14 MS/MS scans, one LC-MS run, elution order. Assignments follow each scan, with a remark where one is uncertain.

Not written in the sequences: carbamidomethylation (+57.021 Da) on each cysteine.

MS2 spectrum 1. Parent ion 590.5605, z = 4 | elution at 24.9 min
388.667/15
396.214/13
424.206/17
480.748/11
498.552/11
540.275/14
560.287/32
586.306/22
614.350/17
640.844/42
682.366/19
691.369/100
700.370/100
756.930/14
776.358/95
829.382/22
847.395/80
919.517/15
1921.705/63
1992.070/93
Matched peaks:
y4 560.287
y6 +SE 776.358
y7 +A 847.395
y7^2 424.206
y8^2 +L 480.748
b5 614.350
b12^2 700.370
b13^2 +L 756.930
y7-H2O 829.382
b11-H2O^2 640.844
b12-H2O^2 691.369
precursor-NH3^4 586.306
Interpretation: KKEEVKPQETTTLASEFEHK
ID confidence: high
Not ruled out: none found
Formula: C103H167N27O36 | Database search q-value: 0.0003 | Neutral mass: 2358.213 Da

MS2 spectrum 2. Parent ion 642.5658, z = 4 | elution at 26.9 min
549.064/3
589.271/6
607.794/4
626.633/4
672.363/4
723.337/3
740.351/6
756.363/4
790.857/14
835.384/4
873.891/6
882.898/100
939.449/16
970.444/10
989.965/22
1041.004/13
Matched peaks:
y6 740.351
y8 +TE 970.444
y13^2 790.857
y15^2 +PS 882.898
y16^2 +L 939.449
y16^3 626.633
y17^2 +T 989.965
y15-H2O^2 873.891
b7-H2O 672.363
Interpretation: ATITTTTLPSHDETKTESTEFEK
ID confidence: high
Not ruled out: none found
Formula: C109H175N27O44 | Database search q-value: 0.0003 | Neutral mass: 2566.234 Da

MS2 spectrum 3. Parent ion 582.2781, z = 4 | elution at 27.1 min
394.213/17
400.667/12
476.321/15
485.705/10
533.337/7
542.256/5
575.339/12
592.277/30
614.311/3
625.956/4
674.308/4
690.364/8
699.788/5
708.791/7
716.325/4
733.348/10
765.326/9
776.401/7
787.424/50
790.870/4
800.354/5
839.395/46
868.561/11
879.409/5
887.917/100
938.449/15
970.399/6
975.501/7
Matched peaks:
y5 575.339
y6 +D 690.364
y7 +P 787.424
y7^2 394.213
y9 +ST 975.501
y13^2 733.348
y14^2 +D 790.870
y15^2 +P 839.395
y16^2 +P 887.917
y16^3 592.277
y17^2 +T 938.449
y17^3 625.956
y16-NH3^2 879.409
Interpretation: SSLYTPPDHSHESTPDSELVK
ID confidence: high
Not ruled out: none found
Formula: C100H152N26O38 | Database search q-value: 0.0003 | Neutral mass: 2325.083 Da

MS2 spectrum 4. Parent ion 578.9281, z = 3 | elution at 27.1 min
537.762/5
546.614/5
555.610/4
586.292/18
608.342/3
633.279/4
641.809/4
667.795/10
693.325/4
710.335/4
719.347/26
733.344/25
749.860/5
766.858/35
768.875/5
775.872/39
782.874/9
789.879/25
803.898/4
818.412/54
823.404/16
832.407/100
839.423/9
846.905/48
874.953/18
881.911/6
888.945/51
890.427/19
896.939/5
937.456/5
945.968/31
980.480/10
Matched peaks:
y5 608.342
y8 +EAE 937.456
y9^2 +H 537.762
y10^2 +P 586.292
y13^2 +TME 766.858
y11-H2O^2 641.809
Interpretation: SDTMEPHEAETFVNK
ID confidence: high
Not ruled out: none found
Formula: C73H111N19O28S | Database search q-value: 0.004 | Neutral mass: 1733.762 Da

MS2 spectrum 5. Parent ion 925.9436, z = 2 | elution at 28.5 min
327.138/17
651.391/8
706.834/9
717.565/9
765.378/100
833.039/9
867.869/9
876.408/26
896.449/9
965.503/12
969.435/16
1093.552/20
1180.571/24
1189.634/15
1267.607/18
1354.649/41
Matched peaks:
y7 765.378
y11 1093.552
y13 +SS 1267.607
y14 +S 1354.649
y18^2 876.408
b11-H2O 969.435
Interpretation: VPNDASSSGATVPSGFTEK
ID confidence: high
Not ruled out: none found
Formula: C78H123N21O31 | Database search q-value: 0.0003 | Neutral mass: 1849.873 Da

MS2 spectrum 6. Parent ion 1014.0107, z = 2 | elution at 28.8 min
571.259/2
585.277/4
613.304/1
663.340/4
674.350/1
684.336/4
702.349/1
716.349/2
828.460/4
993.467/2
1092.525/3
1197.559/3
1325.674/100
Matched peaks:
y8 828.460
y13 1325.674
y13^2 663.340
b7 702.349
b6-H2O 585.277
b7-H2O 684.336
a7 674.350
Interpretation: LMGEATVPPSSEPQNGVVSK
ID confidence: low
Not ruled out: none found
Neutral mass: 2026.007 Da

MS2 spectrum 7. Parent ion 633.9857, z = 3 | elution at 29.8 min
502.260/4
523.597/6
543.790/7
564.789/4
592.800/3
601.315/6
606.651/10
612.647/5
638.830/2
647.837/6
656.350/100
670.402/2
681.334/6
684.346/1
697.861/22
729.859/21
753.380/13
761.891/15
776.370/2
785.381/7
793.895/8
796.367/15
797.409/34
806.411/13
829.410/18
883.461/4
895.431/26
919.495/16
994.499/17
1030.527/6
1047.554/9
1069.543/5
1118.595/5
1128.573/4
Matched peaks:
y5 670.402
y8^2 +WTE 543.790
y10^2 +PQ 656.350
y11^2 +M(ox) 729.859
y12^2 +Q 793.895
y13^2 +A 829.410
y7-NH3 883.461
y8-NH3 1069.543
y10-NH3^2 647.837
y11-CH4SO^2 697.861
y12-CH4SO^2 761.891
y12-NH3^2 785.381
y13-CH4SO^2 797.409
b7-H2O 796.367
Interpretation: ELAQM(ox)PQWTEERPLR
ID confidence: high
Not ruled out: none found
Formula: C82H130N24O26S | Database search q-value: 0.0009 | Neutral mass: 1898.935 Da

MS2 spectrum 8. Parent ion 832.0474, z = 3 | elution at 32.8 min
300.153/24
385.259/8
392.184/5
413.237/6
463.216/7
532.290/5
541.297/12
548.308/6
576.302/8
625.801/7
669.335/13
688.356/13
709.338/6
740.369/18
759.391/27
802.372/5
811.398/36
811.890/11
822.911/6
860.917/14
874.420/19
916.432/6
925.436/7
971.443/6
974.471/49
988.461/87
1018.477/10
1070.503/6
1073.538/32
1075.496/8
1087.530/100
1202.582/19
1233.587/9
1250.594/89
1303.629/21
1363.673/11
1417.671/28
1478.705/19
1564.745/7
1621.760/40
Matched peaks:
y5 669.335
y6 +A 740.369
y7 +A 811.398
y8 +Y 974.471
y9 +V 1073.538
y10 +E 1202.582
y11 +T 1303.629
y12 +N 1417.671
y12^2 709.338
y13 +F 1564.745
y14 +G 1621.760
y15^2 +V 860.917
y16^2 +E 925.436
y18^2 +GE 1018.477
y19^2 +N 1075.496
y14-H2O^2 802.372
y16-H2O^2 916.432
int(EVY) 392.184
int(EVYA) 463.216
Interpretation: TNENGEEVGFNTEVYAAHEIDR
ID confidence: very high
Not ruled out: none found
Formula: C105H156N30O41 | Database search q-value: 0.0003 | Neutral mass: 2493.120 Da

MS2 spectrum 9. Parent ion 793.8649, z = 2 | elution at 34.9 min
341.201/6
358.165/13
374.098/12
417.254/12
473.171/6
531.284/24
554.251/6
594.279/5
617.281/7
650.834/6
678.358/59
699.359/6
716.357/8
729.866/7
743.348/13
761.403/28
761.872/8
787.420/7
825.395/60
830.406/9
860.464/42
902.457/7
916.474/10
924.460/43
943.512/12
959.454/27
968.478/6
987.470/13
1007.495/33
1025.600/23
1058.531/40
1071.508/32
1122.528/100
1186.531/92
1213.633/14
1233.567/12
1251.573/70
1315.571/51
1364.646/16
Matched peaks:
y3 +LER 417.254
y4 +N 531.284
y5 +F 678.358
y6 +M(ox) 825.395
y7 +V 924.460
y8 +M(ox) 1071.508
y9 +D 1186.531
y10 +E 1315.571
y7-CH4SO 860.464
y8-CH4SO 1007.495
y9-CH4SO 1122.528
y10-CH4SO 1251.573
int(LED) 358.165
Interpretation: SALEDM(ox)VM(ox)FNLER
ID confidence: very high
Not ruled out: none found
Formula: C66H107N17O24S2 | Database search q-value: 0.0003 | Neutral mass: 1585.715 Da

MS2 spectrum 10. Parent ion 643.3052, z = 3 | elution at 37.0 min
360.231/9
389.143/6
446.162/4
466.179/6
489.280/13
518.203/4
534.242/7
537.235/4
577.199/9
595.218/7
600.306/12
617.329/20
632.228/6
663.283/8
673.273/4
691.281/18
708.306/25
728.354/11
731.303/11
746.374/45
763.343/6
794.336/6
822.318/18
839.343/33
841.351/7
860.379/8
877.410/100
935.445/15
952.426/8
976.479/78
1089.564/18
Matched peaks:
y3 +NVK 360.231
y5 +QE 617.329
y6 +E 746.374
y7 +M 877.410
y8 +V 976.479
y9 +L 1089.564
b4 537.235
b6 +GN 708.306
b7 +M 839.343
b8 +L 952.426
y5-NH3 600.306
y6-H2O 728.354
y7-NH3 860.379
b6-NH3 691.281
b7-NH3 822.318
int(YGNM) 466.179
Interpretation: LMEYGNMLVMEQENVK
ID confidence: very high
Not ruled out: none found
Formula: C82H134N20O27S3 | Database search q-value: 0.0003 | Neutral mass: 1926.894 Da

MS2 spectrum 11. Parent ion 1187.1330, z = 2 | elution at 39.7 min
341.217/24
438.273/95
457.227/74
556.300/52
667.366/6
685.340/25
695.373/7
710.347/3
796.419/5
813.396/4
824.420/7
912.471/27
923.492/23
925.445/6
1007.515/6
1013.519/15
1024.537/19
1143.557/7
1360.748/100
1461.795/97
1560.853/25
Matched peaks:
y3 +PPK 341.217
y4 +P 438.273
y13 1360.748
y14 +T 1461.795
y15 +V 1560.853
b4 457.227
b5 +V 556.300
b6 +E 685.340
b7 +Q 813.396
b8 +V 912.471
b9 +T 1013.519
Interpretation: (ac)-ATIEVEQVTPVAAENIEVPPPK
ID confidence: high
Not ruled out: none found
Formula: C106H173N25O36 | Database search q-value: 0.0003 | Neutral mass: 2372.251 Da

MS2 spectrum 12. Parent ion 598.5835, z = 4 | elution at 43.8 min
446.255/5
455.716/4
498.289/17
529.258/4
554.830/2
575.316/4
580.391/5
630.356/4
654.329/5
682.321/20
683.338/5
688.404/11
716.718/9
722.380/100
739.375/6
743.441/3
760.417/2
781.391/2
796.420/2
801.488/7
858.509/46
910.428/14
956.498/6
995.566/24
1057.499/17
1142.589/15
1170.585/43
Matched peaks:
y5 575.316
y6 +L 688.404
y7 +I 801.488
y8 +G 858.509
y9 +H 995.566
y9^2 498.289
y10^2 +L 554.830
y17^2 956.498
y19^3 +PR 722.380
int(PRPESD) 682.321
Interpretation: LLPRPESDVEFLHGILESIAR
ID confidence: high
Not ruled out: none found
Formula: C108H175N29O32 | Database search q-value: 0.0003 | Neutral mass: 2390.305 Da

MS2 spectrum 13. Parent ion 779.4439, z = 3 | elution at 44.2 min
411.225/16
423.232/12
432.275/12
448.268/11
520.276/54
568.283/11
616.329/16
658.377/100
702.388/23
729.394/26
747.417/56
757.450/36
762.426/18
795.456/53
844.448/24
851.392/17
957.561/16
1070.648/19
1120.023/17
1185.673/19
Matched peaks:
y4 432.275
y6 +PE 658.377
y7 +V 757.450
y9 +SL 957.561
y10 +L 1070.648
y11 +D 1185.673
y15^2 795.456
b7 747.417
b8 +P 844.448
b7-H2O 729.394
int(PELA) 411.225
int(PPPLD) 520.276
Interpretation: FTQVTGLPPPLDLSLVPELATK
ID confidence: high
Not ruled out: none found
Formula: C109H178N24O32 | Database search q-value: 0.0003 | Neutral mass: 2335.310 Da

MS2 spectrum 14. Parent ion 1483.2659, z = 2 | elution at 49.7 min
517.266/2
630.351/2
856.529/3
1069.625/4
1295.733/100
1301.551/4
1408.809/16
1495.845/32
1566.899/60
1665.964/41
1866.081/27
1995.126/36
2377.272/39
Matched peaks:
y4 517.266
y5 +L 630.351
y7 +LL 856.529
y10 +GGV 1069.625
y12 +PE 1295.733
y13 +L 1408.809
y14 +S 1495.845
y15 +A 1566.899
y16 +V 1665.964
Interpretation: ADDCIGPEVETLVASLPEGGVLLLENVR
ID confidence: high
Not ruled out: none found
Formula: C128H213N33O45S | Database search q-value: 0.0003 | Neutral mass: 2964.517 Da

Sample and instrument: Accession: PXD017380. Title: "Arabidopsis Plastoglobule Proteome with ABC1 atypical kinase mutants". This sample is of Arabidopsis thaliana origin. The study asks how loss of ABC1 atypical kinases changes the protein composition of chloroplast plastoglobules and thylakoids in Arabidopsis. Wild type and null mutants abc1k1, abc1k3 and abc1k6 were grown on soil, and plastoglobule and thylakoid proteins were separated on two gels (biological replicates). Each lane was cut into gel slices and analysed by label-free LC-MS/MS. enzyme=trypsin. Spectra were acquired on Q Exactive.